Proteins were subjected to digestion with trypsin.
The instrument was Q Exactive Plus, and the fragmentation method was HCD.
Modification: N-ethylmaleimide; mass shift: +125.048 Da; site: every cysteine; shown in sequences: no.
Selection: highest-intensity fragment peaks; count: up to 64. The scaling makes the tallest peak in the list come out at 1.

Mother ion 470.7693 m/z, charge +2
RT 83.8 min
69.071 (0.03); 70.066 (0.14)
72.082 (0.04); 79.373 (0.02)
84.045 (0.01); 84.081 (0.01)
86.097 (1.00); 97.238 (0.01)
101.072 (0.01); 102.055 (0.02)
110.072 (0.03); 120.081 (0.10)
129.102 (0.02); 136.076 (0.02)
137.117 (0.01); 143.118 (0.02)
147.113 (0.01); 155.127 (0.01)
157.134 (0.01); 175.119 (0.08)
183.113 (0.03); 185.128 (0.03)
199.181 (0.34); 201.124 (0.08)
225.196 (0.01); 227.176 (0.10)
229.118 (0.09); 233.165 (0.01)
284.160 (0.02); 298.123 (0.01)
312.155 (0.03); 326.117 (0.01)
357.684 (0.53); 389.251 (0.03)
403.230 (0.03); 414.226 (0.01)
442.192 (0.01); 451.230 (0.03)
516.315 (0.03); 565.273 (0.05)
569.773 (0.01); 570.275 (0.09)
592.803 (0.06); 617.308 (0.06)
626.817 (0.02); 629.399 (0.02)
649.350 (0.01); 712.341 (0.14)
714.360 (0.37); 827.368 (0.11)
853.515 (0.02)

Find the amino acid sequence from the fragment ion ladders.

Precursor record: m/z 470.7693 | charge 2+ | neutral mass 939.524 Da.

y ladder, starting at 19.018 for water plus a proton, read from the C-terminus:
y1 175.119: +156.101 = R
y3 389.251: +214.132 = a gap that may be L/I + T (this step gives no order)
y4 617.308: +228.057 = C(+125.05)
y5 714.360: +97.052 = P
Gap between the last y ion and the whole peptide (MH+): 226.17 = possibly L/I + L/I

Reading, N- to C-terminus: [226.17 Da]PC[214.132 Da]R (unresolved stretches are given as masses).

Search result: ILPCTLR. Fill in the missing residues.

226.17 = IL (calculated 226.168)
214.132 = TL (calculated 214.132)
The peptide's calculated mass is 939.521 Da.

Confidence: very strong
Interpreted peaks: {"86.097": "L/I immonium", "357.684": "y5(2+)", "714.360": "y5", "199.181": "a2", "70.066": "P immonium", "227.176": "b2", "175.119": "y1", "617.308": "y4", "389.251": "y3", "326.117": "int. PC", "298.123": "int. PC-CO", "414.226": "y6(2+)"}